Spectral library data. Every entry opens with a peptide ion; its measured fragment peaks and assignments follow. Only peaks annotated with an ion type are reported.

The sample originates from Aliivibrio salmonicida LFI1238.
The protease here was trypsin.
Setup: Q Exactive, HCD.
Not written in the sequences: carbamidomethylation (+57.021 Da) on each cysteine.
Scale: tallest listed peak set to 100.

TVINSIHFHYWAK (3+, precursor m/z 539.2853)
120.0809: 2 = F immonium
129.1023: 14 = y1-H2O
130.0863: 6 = y1-NH3
136.0756: 5 = Y immonium
147.1126: 9 = y1
159.0915: 7 = W immonium
173.1283: 100 = a2
183.1127: 3 = b2-H2O
200.1391: 4 = y2-H2O
201.1232: 21 = b2
202.0820: 4 = internal NS
218.1497: 11 = y2
228.1340: 7 = internal IN
285.1342: 4 = internal HF
297.1554: 8 = internal INS-H2O
315.1658: 9 = internal INS
404.2285: 7 = y3
448.1978: 2 = internal FHY
452.2250: 2 = internal NSIH
494.7427: 7 = y7 2+
567.2919: 5 = y4
594.8009: 3 = y9 2+
643.3107: 2 = y10-NH3 2+
651.8218: 6 = y10 2+
704.3508: 6 = y5
708.3629: 9 = y11 2+
851.4183: 7 = y6
988.4779: 9 = y7
1188.5948: 2 = y9
Match probability: 99%

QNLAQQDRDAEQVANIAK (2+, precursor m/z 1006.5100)
147.1126: 24 = y1
186.0871: 16 = internal AN
200.1391: 27 = y2-H2O
218.1497: 61 = y2
226.0817: 14 = b2-NH3
228.1341: 18 = internal NL
243.1085: 29 = b2
299.1711: 23 = internal NLA
331.2334: 26 = y3
339.1660: 25 = b3-NH3
356.1927: 25 = b3
410.2020: 21 = b4-NH3
427.2285: 12 = b4
445.2768: 31 = y4
516.3137: 36 = y5
635.2949: 14 = b11 2+
690.3181: 20 = b12-H2O 2+
690.8141: 26 = b12-NH3 2+
699.3235: 42 = b12 2+
740.3460: 20 = b13-NH3 2+
748.8579: 21 = b13 2+
775.8646: 14 = b14-NH3 2+
784.3755: 19 = b14 2+
832.3923: 19 = b15-H2O 2+
841.3973: 18 = b15 2+
889.4297: 12 = b16-NH3 2+
997.5040: 30 = p-H2O 2+
998.0001: 100 = p-NH3 2+
1069.5018: 14 = b9
1252.5552: 19 = b11-NH3
1269.5804: 25 = b11
1380.6084: 16 = b12-NH3
1397.6360: 15 = b12
1468.7124: 15 = a13
1496.7030: 18 = b13
1567.7455: 16 = b14
Match probability: 99%